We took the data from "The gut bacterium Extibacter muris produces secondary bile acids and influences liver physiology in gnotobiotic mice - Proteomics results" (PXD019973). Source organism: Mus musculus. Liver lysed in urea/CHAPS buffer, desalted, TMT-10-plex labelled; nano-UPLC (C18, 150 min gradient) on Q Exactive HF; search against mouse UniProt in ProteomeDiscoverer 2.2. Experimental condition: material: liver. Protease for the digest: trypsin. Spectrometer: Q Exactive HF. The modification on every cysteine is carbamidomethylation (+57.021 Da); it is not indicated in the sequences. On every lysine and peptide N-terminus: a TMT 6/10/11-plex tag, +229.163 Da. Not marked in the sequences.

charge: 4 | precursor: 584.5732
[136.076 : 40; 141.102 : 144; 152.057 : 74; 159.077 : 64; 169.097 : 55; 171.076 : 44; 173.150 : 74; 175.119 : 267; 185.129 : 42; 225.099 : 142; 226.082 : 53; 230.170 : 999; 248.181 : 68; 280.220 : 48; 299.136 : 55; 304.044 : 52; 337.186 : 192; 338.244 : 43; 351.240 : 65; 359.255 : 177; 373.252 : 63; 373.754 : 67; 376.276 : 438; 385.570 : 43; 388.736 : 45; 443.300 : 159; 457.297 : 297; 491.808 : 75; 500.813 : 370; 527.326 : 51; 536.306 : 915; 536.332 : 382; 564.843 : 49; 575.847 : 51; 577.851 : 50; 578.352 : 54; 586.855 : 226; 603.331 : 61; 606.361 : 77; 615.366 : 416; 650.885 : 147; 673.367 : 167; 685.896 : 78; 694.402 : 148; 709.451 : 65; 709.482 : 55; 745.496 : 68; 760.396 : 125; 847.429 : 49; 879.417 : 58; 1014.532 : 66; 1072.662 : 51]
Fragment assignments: y1 (376.276) | y2 (536.306) | y3 (673.367) | y3^2 (337.186) | y4 (760.396) | y5 (847.429) | b3 (745.496) | b3^2 (373.252) | b5^2 (457.297) | b6^2 (500.813) | b7^2 (536.332) | b8^2 (586.855) | b9^2 (615.366) | b10^2 (650.885) | b11^2 (694.402) | b6-H2O^2 (491.808) | b7-H2O^2 (527.326) | b8-H2O^2 (577.851) | b9-H2O^2 (606.361) | int(PA-CO) (141.102) | int(GT) (159.077) | int(PA) (169.097) | int(SH) (225.099) | intact tag (230.170) | b8-H2O^2 M+1 (578.352)
Possible identities:
1) KGTPASATGASTSSHCK | 99%
Modifications: only the fixed ones | Chemical formula: C89[13C]12H170N25[15N]3O32S | Theoretical neutral mass: 2334.2570 Da | Share of listed intensity explained: 75% | Bonds covered: 13 of 16 | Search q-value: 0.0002 | From protein: Treacle protein (Tcof1, O08784) | Taxon: Mus musculus | Measured neutral mass: 2334.264 Da